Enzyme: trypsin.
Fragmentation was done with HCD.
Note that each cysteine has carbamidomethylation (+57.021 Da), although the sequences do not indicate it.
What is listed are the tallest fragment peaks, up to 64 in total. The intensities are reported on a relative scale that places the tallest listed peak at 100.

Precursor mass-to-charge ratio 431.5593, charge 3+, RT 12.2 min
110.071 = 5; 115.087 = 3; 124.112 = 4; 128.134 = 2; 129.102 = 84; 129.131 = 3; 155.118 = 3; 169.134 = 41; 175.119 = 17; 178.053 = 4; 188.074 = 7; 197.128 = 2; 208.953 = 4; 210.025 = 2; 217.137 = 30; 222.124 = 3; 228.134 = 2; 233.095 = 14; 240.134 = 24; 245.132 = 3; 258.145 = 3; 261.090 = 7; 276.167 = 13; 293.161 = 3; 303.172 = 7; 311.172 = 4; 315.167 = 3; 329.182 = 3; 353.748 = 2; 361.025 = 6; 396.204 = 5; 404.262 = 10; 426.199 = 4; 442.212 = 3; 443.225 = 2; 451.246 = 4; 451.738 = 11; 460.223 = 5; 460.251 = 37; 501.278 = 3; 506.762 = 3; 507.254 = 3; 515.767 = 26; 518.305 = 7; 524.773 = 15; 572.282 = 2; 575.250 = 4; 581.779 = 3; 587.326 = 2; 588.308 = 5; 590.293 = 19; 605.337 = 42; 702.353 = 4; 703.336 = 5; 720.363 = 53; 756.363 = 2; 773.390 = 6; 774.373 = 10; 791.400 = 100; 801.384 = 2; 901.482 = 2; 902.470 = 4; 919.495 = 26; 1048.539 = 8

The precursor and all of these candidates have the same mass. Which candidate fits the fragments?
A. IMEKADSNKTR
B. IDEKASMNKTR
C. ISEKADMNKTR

It is A, IMEKADSNKTR. Matching b and y ions: 15 for A, 5 for B and 5 for C.

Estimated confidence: 0.99
Peak annotations:
mz,ion
175.119,y(1)
217.137,a(2)
233.095,ME-CO internal
240.134,EK-H2O internal
245.132,b(2)
258.145,EK internal
261.090,ME internal
276.167,y(2)
303.172,y(5)++
311.172,EKA-H2O internal
315.167,KAD internal
329.182,EKA internal
396.204,y(7)++
404.262,y(3)
451.246,y(8)-H2O++
451.738,y(8)-NH3++
460.223,MEKA internal
460.251,y(8)++
501.278,y(4)-NH3
515.767,y(9)-H2O++
518.305,y(4)
524.773,y(9)++
581.779,y(10)-NH3++
587.326,y(5)-H2O
588.308,y(5)-NH3
590.293,y(10)++
605.337,y(5)
702.353,y(6)-H2O
703.336,y(6)-NH3
720.363,y(6)
773.390,y(7)-H2O
774.373,y(7)-NH3
791.400,y(7)
901.482,y(8)-H2O
902.470,y(8)-NH3
919.495,y(8)
1048.539,y(9)